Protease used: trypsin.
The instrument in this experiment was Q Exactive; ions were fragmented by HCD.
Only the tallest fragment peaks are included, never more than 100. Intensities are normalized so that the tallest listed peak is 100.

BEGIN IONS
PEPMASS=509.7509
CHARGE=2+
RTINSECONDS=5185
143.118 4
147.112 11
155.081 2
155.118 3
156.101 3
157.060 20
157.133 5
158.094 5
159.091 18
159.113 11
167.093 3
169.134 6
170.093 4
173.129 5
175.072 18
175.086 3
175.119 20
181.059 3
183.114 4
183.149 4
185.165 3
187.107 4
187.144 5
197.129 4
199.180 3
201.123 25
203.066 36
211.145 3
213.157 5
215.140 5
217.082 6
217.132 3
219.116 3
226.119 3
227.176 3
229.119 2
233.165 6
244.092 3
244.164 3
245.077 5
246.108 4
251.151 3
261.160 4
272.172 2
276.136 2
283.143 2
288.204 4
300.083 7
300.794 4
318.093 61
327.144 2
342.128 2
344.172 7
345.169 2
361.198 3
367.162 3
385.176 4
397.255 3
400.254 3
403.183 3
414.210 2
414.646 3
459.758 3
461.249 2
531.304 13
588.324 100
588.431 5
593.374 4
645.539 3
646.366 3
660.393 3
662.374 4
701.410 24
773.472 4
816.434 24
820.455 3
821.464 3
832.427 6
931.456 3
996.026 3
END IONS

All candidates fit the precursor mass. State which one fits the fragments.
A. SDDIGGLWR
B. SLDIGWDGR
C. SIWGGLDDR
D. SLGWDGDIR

Candidate A: SDDIGGLWR.

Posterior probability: 99%
Annotation: y1-NH3 = 158.094, immonium W = 159.091, a2 = 175.072, y1 = 175.119, internal DI-CO = 201.123, b2 = 203.066, internal DI = 229.119, b3-H2O = 300.083, b3 = 318.093, y2-NH3 = 344.172, y2 = 361.198, internal GGLW = 414.210, y4 = 531.304, y5 = 588.324, y6 = 701.410, y7 = 816.434, y8 = 931.456